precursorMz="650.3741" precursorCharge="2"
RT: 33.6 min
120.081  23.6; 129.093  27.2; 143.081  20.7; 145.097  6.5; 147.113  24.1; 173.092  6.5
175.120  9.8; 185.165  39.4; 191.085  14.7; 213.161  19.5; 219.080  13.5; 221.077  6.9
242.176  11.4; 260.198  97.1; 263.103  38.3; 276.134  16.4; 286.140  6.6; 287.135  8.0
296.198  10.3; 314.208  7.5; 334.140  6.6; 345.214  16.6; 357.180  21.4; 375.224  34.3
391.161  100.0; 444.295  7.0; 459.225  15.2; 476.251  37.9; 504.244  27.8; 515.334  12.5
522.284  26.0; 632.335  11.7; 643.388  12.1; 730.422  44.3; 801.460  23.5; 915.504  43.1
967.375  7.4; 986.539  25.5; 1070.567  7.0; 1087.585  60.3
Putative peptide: LVTANASQAVAVR [confident, 99%]
Modifications: none
Calculated mass: 1298.7306 Da
Mass error: +2.3 ppm
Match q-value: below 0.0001
Taxon: Brucella abortus
Residues whose order the peaks leave open: L1-V2, V10-V12
Peaks accounted for:
175.120  y1
185.165  a2
213.161  b2
287.135  internal TAN
296.198  b3-18
314.208  b3
444.295  y4
515.334  y5
643.388  y6
730.422  y7
801.460  y8
915.504  y9
986.539  y10
1070.567  y11-17
1087.585  y11

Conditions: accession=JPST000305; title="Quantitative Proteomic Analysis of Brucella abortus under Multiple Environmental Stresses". Sample: Brucella abortus. Sample details: strain: 104-M; material: cells. The peptides result from digestion with trypsin. Source instrument: Q Exactive.